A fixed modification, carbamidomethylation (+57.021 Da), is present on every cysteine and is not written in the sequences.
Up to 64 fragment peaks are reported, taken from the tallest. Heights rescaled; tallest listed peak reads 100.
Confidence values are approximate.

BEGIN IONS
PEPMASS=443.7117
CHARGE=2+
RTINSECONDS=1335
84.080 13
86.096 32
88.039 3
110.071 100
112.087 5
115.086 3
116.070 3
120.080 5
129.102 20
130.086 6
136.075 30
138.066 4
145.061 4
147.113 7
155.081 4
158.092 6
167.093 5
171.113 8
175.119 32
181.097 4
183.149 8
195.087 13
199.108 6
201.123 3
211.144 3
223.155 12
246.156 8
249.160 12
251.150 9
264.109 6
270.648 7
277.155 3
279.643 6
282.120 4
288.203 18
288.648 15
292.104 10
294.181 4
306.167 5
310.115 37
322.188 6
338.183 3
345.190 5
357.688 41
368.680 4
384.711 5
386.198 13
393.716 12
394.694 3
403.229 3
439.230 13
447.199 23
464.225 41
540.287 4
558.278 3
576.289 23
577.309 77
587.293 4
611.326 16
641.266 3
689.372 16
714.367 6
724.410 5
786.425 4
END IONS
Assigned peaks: 110.071 (H immonium) | 577.309 (y4) | 357.688 (y5++) | 464.225 (y3) | 310.115 (b3) | 86.096 (L/I immonium) | 175.119 (y1) | 447.199 (y3-NH3) | 195.087 (int(GH)) | 386.198 (y6++) | 223.155 (int(HI-CO)) | 292.104 (b3-H2O) | 251.150 (int(HI)) | 246.156 (y2) | 714.367 (y5) | 158.092 (y1-NH3) | 112.087 (R-NH3 immonium) | 167.093 (int(GH-CO)) | 282.120 (a3) | 145.061 (a2) | 88.039 (a1) | 641.266 (b5)
Possible identities:
1) DGHIW[Dioxidation]AR	fairly high, 90%
Mods: dioxidation on W5
Molecular formula: C38H55N13O12
Monoisotopic mass: 885.4093 Da
Error: -0.5 ppm
Matched intensity: 59%
Bond coverage: 6 of 6
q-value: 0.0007

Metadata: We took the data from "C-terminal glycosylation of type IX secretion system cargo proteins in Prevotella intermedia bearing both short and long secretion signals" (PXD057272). Taxon: Prevotella intermedia ATCC 25611 = DSM 20706. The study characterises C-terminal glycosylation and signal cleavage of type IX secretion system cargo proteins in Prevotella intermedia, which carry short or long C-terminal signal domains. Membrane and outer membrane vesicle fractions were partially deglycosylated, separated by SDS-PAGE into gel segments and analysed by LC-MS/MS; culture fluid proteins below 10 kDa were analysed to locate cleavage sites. Conditions of this sample: strain: ATCC 25611; medium: brain-heart infusion and tryptic soy broth with hemin, vitamin K and cysteine; time: 24 h growth. The protease here was trypsin. Data were collected on Orbitrap Fusion Lumos.